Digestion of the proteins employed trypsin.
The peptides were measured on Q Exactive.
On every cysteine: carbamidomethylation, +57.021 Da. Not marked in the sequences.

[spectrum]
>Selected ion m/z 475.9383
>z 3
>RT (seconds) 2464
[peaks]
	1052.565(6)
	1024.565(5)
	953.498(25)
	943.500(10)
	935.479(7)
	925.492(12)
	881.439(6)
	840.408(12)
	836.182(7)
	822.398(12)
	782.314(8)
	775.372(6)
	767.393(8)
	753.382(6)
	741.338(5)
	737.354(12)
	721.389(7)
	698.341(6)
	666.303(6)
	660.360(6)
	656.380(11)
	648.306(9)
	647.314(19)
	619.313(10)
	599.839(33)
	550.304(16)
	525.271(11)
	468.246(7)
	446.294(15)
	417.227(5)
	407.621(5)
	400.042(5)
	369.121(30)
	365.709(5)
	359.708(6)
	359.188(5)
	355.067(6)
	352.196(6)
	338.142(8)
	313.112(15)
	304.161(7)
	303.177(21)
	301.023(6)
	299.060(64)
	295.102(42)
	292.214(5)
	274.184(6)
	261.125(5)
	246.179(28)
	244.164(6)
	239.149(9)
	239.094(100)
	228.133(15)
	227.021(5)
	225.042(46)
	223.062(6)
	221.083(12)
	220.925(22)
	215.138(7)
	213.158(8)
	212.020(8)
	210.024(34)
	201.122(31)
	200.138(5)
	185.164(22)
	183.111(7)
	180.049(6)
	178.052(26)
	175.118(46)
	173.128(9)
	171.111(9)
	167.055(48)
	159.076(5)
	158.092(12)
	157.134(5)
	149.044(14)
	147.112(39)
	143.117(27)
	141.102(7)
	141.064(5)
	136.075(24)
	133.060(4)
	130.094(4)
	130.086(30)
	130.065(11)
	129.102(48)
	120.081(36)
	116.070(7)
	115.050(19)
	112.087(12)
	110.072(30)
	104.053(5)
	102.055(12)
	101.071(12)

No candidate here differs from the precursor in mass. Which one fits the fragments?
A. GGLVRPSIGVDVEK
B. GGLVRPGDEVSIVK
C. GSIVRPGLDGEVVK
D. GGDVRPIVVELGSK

B (GGLVRPGDEVSIVK). Count the b and y ions that match: 7 for A, 10 for B, 3 for C and 3 for D.

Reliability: 99%
Peak labels:
ion	m/z
immonium E	102.055
immonium R-NH3	112.087
b2	115.050
y1-H2O	129.102
y1-NH3	130.086
y1	147.112
a3	200.138
y4-NH3++	215.138
b3	228.133
y2	246.179
y4	446.294
b11-H2O++	525.271
y10++	550.304
y11++	599.839
y12++	656.380
b9	881.439
y9-H2O	925.492
y9	943.500